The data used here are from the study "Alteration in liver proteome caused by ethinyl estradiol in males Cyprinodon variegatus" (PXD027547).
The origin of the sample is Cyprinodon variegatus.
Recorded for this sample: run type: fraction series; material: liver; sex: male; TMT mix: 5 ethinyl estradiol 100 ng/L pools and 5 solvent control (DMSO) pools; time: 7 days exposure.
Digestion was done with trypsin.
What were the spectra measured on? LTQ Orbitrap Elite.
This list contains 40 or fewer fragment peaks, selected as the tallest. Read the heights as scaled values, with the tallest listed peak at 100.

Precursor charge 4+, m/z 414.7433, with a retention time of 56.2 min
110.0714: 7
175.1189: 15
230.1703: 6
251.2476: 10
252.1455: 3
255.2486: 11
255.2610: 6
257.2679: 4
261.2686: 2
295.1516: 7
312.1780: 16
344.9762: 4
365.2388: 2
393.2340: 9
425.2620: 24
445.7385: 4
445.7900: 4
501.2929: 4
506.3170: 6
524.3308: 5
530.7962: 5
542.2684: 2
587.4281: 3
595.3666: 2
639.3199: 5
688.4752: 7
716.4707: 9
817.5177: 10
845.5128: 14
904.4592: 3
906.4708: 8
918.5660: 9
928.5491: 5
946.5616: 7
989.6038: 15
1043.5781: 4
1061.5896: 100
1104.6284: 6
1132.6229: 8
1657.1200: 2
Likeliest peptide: [+229.1629]-K[+229.1629]EETDAVLHR, 0.99
Mods: a TMT 6/10/11-plex tag on the N-terminus and a TMT 6/10/11-plex tag on K1
Elemental formula: C66[13C]8H124N18[15N]2O22
Monoisotopic mass: 1654.9408 Da
Error: +2.0 ppm
Explained intensity: 73%
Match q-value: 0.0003
From protein: 5'-nucleotidase domain containing 2 (A0A3Q2DHY9)
Protein positions: 331-340
Observed mass: 1654.944 Da
Order not fixed by the main ion series: none
Peak assignments:
* 175.1189 = y1
* 312.1780 = y2
* 425.2620 = y3
* 524.3308 = y4
* 595.3666 = y5
* 587.4281 = b1
* 716.4707 = b2
* 845.5128 = b3
* 946.5616 = b4
* 1061.5896 = b5
* 1132.6229 = b6
* 295.1516 = y2-17
* 506.3170 = y4-18
* 928.5491 = b4-18
* 1043.5781 = b5-18
* 688.4752 = a2
* 817.5177 = a3
* 918.5660 = a4
* 1104.6284 = a6
* 110.0714 = imm H
* 230.1703 = intact tag